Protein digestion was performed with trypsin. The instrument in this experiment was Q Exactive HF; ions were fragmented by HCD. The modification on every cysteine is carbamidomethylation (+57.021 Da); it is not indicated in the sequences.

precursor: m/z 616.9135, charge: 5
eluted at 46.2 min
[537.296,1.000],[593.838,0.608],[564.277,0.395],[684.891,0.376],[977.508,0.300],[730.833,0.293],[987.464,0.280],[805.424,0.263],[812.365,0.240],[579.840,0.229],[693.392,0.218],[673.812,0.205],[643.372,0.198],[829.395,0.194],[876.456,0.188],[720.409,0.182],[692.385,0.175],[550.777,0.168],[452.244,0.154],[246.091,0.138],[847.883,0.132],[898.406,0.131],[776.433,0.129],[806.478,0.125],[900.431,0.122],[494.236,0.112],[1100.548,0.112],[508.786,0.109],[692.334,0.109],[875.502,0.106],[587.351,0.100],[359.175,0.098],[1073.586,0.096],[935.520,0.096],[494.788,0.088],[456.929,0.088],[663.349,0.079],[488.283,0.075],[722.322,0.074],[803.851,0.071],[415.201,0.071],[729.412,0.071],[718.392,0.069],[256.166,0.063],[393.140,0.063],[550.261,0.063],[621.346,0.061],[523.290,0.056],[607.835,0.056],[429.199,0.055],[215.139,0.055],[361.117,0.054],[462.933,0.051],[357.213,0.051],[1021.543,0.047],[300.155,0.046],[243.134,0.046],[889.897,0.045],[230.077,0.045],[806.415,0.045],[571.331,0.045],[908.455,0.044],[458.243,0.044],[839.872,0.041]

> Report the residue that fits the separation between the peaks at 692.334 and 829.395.
Measured gap 137.061 versus residue mass 137.059: a match to histidine (H).

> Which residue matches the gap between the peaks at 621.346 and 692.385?
The residue mass of alanine (A) is 71.037, which matches the gap of 71.039.

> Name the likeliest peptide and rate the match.
LRVDHAPNLGIVTAYNDMLSAHQPYER
Estimated probability: 99%

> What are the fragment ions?
  230.077 internal ND
  361.117 internal NDM
  393.140 internal YND
  415.201 y6^2+
  452.244 b8^2+
  462.933 b13^3+
  494.236 y8^2+
  508.786 b9^2+
  537.296 b10^2+
  550.777 y9^2+
  564.277 y4
  593.838 b11^2+
  621.346 b5
  643.372 b12^2+
  673.812 y11^2+
  684.891 b13-H2O^2+
  692.334 y5
  692.385 b6
  720.409 b14-H2O^2+
  722.322 y12-NH3^2+
  729.412 b14^2+
  730.833 y12^2+
  803.851 y13-NH3^2+
  812.365 y13^2+
  829.395 y6
  847.883 y14^2+
  889.897 y15-NH3^2+
  898.406 y15^2+
  900.431 y7
  987.464 y8
  1073.586 b10
  1100.548 y9
Probably co-isolated: AAITASMVAELR, charge 2, m/z 616.84; its peaks: b3 256.166, b4 357.213, y4 488.283, y5 587.351, y6 718.392, y7 805.424, y8 876.456, y9 977.508